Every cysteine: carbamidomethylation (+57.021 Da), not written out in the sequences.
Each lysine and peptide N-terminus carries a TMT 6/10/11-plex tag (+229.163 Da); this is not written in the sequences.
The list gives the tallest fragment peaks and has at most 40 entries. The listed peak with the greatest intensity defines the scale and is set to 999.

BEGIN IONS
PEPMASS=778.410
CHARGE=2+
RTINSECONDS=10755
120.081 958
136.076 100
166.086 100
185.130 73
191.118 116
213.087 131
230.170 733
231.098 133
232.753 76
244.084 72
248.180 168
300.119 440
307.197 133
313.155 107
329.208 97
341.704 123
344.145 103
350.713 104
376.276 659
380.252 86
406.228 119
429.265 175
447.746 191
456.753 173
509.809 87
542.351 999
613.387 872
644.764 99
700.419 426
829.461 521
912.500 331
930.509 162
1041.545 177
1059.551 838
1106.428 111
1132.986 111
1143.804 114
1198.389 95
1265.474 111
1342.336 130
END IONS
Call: AAGIASETEIAFF (prob. 0.99)
Modifications: only the fixed ones
Chemical formula: C69[13C]4H111N14[15N]O22
Matched intensity: 65%
Bond coverage: 9 of 12
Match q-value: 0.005
Species: Homo sapiens
Order not fixed by the main ion series: A1-G3, I10-A11
Fragment annotation:
120.081  Imm-F
166.086  y1
185.130  internal IA
213.087  internal ET-H2O
230.170  tag ion
231.098  internal ET
313.155  y2
429.265  b3
542.351  b4
613.387  b5
700.419  b6
829.461  b7
912.500  b8-H2O
930.509  b8
1041.545  b9-H2O
1059.551  b9

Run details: Biological source: Homo sapiens. Sample conditions: material: lung tissue; clinical group: never-smoker lung adenocarcinoma without EGFR or ALK alteration; extract: tryptic peptides, high-pH reversed-phase fraction, global proteome; fraction: 10. Protease: trypsin. These are HCD spectra acquired on Q Exactive.